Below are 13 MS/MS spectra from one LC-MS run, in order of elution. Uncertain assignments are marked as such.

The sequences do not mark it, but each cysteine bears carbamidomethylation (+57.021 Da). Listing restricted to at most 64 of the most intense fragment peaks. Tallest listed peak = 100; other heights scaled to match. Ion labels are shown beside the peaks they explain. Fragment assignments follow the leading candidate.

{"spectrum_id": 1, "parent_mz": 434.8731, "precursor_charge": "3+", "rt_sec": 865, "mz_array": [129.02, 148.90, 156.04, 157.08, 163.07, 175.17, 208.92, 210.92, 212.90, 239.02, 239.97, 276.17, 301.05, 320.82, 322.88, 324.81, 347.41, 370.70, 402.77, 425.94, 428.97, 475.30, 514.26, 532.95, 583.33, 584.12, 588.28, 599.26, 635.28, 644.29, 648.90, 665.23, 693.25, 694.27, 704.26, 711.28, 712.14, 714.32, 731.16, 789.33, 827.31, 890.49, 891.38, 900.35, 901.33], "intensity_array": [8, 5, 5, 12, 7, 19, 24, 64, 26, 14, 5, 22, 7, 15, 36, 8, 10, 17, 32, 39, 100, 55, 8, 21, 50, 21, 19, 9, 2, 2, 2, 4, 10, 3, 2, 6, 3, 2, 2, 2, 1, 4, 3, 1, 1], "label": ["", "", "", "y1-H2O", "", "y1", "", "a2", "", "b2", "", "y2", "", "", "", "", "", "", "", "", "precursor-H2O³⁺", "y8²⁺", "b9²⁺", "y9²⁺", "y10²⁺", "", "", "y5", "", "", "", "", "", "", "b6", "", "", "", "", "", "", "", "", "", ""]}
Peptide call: HTDGHRHGETR (highly likely)
Protein: ATP-dependent RNA helicase DDX42 (Ddx42, Q810A7)
Residues whose order the peaks leave open: G4-R6, H7-E9

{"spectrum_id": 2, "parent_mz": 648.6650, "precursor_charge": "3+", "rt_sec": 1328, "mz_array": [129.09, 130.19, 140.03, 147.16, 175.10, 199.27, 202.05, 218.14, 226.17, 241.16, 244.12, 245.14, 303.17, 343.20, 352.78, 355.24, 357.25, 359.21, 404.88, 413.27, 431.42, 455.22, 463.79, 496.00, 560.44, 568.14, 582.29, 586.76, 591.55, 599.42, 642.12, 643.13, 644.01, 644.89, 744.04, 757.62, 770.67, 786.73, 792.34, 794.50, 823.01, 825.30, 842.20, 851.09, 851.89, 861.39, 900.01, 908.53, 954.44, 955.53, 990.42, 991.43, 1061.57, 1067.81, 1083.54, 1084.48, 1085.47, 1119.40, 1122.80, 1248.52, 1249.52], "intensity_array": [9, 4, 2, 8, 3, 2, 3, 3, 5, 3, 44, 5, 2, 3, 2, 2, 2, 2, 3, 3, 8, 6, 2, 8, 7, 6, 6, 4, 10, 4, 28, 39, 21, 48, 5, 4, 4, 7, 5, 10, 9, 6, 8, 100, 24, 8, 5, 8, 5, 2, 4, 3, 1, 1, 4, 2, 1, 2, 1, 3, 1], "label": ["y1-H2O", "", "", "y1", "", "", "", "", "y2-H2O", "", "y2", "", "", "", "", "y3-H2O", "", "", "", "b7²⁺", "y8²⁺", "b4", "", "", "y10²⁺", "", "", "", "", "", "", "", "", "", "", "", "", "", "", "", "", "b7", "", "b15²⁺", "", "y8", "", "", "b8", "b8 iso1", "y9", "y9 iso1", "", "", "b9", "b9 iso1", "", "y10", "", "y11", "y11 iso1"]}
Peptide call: ARLNLQEEEGSTRSEPK (almost certain)
Protein: Ankyrin-3 (Ank3, G5E8K5)
Residues whose order the peaks leave open: A1-N4, L5-Q6, G10-E15

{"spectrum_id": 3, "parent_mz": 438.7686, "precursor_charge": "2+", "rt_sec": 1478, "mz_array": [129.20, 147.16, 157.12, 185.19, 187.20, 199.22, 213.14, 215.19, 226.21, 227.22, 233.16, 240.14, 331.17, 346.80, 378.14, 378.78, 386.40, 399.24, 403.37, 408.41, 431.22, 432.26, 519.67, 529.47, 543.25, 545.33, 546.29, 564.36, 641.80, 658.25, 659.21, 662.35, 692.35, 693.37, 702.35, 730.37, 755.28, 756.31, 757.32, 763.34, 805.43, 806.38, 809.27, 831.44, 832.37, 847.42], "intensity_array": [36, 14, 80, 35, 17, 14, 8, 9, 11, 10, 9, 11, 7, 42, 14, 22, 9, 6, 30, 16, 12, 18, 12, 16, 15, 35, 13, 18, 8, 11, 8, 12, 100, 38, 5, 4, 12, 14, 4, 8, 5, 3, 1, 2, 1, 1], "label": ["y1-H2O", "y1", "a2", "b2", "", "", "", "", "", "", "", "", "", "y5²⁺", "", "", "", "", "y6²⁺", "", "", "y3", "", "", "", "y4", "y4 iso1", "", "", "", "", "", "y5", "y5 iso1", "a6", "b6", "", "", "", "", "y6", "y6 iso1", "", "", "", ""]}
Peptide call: ALFIREK (highly likely)
Protein: AMP deaminase 2 (Ampd2, Q9DBT5)
Residues whose order the peaks leave open: R5-E6

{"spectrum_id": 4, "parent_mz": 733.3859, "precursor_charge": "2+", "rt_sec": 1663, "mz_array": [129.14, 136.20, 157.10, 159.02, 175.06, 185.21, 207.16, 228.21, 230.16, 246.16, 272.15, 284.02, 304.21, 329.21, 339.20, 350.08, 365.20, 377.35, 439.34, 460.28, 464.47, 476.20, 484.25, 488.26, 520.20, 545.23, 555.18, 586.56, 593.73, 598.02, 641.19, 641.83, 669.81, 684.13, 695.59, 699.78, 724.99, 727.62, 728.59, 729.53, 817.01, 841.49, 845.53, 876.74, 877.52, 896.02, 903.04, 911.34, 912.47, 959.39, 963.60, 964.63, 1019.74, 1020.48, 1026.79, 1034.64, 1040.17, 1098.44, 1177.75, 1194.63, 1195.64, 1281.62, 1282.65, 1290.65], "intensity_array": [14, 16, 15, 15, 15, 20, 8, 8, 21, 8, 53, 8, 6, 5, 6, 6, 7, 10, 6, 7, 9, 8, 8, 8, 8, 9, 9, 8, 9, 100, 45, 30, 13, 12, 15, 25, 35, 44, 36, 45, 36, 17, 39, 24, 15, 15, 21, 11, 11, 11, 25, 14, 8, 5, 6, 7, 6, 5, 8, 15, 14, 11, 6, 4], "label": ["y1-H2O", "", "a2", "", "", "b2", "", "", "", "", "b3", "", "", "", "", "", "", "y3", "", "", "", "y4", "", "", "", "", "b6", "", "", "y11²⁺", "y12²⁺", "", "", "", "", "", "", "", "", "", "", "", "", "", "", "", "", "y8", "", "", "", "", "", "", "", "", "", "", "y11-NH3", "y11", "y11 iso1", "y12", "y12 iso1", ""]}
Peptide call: LASPGEGLHQVTEK (almost certain)
Protein: Transcription factor HIVEP2 (Hivep2, Q3UHF7)
Residues whose order the peaks leave open: L1-A2, P4-E6, G7-Q10, T12-K14

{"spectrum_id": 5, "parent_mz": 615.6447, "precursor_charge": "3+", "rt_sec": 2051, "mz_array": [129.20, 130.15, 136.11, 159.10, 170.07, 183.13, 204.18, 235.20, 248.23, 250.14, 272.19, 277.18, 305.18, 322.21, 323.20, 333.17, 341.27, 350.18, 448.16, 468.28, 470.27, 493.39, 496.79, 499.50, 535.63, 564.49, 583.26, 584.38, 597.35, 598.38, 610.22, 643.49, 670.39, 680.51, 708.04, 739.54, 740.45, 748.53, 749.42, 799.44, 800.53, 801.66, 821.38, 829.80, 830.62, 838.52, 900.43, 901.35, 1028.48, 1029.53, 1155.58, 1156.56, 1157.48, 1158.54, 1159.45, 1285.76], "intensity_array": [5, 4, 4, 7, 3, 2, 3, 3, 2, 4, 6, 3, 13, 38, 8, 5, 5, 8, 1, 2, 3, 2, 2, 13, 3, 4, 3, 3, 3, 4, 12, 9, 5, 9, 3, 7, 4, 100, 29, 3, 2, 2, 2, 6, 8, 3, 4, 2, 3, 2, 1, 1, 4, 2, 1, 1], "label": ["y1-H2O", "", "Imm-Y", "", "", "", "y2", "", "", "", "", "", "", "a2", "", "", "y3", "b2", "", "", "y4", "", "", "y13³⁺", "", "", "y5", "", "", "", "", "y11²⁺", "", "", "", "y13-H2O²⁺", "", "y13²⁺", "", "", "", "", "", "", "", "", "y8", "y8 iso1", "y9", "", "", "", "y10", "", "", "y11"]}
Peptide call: WYPLKEQTESIEHGK (almost certain)
Protein: Protein piccolo (Pclo, Q9QYX7)
Residues whose order the peaks leave open: W1-Y2, P3-L4, T8-S10, G14-K15

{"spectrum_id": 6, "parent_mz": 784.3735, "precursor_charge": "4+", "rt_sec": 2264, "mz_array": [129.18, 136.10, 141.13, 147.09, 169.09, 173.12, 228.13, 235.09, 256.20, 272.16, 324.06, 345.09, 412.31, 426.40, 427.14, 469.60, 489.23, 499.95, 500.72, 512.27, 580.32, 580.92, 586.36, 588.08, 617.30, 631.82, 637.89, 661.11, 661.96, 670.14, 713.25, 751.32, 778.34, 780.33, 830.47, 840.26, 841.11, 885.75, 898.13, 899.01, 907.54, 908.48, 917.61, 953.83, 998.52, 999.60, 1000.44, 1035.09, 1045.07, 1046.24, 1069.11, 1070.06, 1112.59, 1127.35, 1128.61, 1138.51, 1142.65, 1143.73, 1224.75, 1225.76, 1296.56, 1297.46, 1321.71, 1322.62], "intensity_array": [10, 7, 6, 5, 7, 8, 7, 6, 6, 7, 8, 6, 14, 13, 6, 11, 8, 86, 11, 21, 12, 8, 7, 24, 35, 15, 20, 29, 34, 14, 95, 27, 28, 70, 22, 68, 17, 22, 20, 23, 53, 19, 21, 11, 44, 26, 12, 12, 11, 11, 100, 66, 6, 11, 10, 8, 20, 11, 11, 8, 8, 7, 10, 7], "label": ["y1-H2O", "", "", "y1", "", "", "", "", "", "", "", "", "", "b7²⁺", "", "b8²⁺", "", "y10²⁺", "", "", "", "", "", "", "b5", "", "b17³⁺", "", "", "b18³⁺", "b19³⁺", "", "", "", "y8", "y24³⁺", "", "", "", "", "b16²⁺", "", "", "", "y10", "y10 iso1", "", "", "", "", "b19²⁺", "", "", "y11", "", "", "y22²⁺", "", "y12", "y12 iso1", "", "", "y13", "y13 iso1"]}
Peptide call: YPRAEPHSEDDSRDASPPEPASPTIGLDK (highly likely)
Protein: Sterile alpha motif domain-containing protein 14 (Samd14, Q8K070)
Residues whose order the peaks leave open: Y1-E5, P6-H7, E9-S16, P20-A21, S22-D28

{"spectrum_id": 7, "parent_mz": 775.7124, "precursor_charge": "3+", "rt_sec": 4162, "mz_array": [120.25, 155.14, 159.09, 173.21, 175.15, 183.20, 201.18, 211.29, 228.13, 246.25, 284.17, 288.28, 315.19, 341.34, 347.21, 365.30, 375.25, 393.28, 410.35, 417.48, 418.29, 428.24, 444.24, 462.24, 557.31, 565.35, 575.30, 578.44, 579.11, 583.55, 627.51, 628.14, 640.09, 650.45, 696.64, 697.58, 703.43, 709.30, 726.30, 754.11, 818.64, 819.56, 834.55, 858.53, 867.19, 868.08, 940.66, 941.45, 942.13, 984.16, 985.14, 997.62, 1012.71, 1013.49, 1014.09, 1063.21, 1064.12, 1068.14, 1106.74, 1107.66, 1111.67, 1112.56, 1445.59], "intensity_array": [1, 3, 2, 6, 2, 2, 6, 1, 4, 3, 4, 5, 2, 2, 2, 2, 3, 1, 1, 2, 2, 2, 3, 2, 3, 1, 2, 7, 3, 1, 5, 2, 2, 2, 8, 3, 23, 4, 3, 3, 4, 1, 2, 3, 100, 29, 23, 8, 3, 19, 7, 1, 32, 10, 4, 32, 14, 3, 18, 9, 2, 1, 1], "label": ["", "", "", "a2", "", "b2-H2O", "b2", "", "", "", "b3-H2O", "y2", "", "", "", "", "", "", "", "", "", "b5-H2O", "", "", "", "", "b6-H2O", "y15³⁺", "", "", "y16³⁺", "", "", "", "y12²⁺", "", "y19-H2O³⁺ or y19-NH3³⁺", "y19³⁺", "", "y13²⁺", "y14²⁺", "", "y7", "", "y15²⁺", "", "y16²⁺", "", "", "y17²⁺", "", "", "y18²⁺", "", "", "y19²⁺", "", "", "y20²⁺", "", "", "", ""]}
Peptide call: LSTGSFPEDLLESDSSRSEIR (almost certain)
Protein: Rho guanine nucleotide exchange factor 11 (Arhgef11, Q68FM7)
Residues whose order the peaks leave open: L10-D14, S15-E19, I20-R21

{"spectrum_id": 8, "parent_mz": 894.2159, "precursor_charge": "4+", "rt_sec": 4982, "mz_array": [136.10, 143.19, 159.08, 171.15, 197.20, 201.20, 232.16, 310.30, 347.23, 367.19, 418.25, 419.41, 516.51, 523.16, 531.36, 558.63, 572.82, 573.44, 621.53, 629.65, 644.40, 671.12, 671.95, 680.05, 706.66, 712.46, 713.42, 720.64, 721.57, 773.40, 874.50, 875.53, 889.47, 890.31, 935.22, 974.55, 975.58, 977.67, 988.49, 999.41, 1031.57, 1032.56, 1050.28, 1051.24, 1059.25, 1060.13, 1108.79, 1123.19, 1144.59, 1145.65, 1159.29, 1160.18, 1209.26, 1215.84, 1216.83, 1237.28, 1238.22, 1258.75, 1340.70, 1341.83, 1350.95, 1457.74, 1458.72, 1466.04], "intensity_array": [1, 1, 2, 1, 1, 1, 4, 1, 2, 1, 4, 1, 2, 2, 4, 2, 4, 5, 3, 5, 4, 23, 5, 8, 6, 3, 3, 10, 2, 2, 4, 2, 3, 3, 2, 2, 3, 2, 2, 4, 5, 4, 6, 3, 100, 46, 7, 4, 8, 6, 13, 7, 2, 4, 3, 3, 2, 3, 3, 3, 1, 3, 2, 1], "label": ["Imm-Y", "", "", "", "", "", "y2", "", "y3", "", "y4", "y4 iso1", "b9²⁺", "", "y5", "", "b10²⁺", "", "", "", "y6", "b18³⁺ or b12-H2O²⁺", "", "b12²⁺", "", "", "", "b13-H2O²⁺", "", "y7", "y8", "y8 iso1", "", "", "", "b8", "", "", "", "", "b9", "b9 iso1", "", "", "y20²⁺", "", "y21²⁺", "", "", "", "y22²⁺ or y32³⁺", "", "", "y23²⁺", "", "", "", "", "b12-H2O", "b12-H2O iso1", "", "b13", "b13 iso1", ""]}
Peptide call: VYTRPEDLGLLTVPATQREESGSSLTEILADGR (highly likely)
Protein: Erythrocyte membrane protein band 4.1 like 1 (Epb41l1, E9PV14)
Residues whose order the peaks leave open: V1-L8, L11-T12, P14-L25, G32-R33

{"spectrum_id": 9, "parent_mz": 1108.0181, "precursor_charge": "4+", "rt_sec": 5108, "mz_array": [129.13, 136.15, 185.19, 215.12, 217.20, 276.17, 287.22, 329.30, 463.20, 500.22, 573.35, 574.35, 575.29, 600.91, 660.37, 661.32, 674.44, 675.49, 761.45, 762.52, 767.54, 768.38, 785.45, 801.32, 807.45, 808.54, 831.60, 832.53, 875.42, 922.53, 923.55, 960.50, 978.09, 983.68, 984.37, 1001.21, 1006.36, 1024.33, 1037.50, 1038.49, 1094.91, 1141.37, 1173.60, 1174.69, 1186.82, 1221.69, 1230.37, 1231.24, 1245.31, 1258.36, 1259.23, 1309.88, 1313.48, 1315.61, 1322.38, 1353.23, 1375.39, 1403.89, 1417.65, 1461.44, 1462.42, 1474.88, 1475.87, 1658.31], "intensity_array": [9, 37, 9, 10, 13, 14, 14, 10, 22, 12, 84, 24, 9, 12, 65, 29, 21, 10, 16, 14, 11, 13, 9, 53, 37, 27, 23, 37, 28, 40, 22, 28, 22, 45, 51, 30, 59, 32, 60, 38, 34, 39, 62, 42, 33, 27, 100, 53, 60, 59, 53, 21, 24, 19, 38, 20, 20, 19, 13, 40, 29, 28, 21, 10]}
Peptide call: not identified

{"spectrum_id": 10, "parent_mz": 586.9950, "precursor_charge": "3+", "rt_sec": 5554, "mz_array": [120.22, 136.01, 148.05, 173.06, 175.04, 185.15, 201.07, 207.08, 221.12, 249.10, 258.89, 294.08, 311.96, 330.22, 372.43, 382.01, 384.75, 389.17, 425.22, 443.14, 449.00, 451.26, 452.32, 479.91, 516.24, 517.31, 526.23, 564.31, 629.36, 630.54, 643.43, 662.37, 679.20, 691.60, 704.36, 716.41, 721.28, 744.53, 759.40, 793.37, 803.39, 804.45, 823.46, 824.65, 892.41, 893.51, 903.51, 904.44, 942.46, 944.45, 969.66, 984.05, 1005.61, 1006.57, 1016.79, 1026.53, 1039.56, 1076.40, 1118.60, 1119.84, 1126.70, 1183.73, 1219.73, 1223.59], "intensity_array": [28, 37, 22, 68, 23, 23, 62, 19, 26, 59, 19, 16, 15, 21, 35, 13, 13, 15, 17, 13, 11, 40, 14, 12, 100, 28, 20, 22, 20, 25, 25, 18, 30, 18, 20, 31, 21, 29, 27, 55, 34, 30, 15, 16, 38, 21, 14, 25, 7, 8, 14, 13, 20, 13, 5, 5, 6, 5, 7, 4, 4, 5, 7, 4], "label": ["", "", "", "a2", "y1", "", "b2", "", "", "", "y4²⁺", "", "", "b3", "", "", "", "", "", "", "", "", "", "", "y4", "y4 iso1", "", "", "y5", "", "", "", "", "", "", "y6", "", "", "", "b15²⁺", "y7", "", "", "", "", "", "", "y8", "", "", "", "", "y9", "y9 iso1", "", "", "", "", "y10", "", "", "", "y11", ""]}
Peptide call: SLEPLTLTTSSLPLMR (almost certain)
Protein: Mitochondrial nucleoid-associated protein 1 (Mtnap1, Q6PIX9)
Residues whose order the peaks leave open: S1-L2, P4-L5, P13-M15

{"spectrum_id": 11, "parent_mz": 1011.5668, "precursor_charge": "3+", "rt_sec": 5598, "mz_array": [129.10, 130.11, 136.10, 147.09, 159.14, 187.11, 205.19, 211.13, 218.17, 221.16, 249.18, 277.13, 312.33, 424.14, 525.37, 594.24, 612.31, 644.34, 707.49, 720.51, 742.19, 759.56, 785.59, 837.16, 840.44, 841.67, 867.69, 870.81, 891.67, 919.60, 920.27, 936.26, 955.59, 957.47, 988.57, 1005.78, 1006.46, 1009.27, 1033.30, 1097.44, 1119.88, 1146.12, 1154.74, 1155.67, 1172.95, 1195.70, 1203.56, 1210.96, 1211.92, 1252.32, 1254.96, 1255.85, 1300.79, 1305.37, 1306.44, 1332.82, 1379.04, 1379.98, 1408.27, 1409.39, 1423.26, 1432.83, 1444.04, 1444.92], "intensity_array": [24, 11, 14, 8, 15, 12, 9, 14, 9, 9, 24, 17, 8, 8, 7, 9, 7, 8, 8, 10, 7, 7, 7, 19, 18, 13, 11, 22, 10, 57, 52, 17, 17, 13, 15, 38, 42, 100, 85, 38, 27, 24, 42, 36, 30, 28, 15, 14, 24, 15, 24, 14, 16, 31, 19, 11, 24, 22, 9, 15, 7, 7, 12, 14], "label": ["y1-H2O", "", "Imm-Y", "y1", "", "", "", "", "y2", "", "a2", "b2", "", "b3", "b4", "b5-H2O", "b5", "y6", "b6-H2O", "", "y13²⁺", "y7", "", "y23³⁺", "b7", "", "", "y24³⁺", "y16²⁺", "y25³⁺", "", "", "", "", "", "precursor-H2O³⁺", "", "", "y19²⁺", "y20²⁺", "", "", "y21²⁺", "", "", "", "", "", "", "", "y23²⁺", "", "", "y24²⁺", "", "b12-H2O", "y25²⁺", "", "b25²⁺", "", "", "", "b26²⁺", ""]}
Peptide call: YIFTSLDKPSVVSLQNLIVRDIANQAK (almost certain)
Protein: Rho guanine nucleotide exchange factor 2 (Arhgef2, Q60875)
Residues whose order the peaks leave open: Y1-I2, P9-V11, V12-L14, Q15-R20, I22-Q25

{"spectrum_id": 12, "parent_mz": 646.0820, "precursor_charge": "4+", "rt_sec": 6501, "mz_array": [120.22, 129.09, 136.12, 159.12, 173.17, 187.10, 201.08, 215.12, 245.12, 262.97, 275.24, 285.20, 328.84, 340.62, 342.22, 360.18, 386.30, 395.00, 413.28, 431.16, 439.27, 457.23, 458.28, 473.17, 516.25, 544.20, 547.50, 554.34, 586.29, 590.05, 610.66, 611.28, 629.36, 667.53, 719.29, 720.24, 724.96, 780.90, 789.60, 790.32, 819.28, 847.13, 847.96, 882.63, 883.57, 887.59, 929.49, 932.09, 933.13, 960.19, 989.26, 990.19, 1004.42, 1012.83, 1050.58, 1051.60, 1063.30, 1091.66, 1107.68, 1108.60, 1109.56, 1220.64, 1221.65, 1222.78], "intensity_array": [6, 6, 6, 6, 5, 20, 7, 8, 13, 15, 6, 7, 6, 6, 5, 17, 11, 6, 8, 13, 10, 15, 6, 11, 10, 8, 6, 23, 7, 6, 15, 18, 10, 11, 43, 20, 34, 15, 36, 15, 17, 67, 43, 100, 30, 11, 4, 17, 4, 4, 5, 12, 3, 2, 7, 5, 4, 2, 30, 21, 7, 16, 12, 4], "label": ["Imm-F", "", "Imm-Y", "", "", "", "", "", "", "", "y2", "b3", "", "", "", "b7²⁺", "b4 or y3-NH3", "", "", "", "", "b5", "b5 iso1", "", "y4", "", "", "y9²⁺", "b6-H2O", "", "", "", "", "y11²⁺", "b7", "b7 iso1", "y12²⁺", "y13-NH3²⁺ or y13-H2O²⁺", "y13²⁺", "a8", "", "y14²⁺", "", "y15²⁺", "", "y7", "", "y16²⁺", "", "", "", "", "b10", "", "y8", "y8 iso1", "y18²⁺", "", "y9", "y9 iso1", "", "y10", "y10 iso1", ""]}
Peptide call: VGQTAFDVADEDILGYLEELQKK (almost certain)
Protein: Protein phosphatase 1 regulatory subunit 12A (Ppp1r12a, Q9DBR7)
Residues whose order the peaks leave open: V1-Q3, T4-A5, F6-D7, L17-E19, L20-Q21

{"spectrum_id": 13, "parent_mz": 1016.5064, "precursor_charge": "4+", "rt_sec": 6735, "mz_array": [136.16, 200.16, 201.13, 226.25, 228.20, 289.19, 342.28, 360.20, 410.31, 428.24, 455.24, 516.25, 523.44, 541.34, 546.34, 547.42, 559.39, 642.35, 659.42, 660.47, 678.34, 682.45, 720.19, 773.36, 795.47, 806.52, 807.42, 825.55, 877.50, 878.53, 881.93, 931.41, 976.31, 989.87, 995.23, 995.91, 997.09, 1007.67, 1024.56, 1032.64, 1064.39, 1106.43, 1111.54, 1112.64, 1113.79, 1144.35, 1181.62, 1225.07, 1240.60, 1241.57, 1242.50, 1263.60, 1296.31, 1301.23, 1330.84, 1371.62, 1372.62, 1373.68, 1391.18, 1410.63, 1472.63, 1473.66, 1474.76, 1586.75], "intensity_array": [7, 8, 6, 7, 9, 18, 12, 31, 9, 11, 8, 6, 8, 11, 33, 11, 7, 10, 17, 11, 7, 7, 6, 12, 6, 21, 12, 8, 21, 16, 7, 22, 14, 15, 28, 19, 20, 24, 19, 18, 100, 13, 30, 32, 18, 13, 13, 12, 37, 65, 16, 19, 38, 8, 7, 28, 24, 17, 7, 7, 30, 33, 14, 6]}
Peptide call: not identified

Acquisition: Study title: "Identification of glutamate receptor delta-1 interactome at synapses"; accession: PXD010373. Taxon: Mus musculus. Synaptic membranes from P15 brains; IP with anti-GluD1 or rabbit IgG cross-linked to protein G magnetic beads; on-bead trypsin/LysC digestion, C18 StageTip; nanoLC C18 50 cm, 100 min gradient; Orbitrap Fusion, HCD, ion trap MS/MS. Experimental condition: strain: Swiss; material: brain synaptic membrane fraction; time: postnatal day 15; extract: immunoprecipitation, on-bead tryptic digest. Protein cleavage by trypsin. Instrument: Orbitrap Fusion Lumos; fragmentation: HCD. Expect fragment mass errors of up to 0.5 m/z.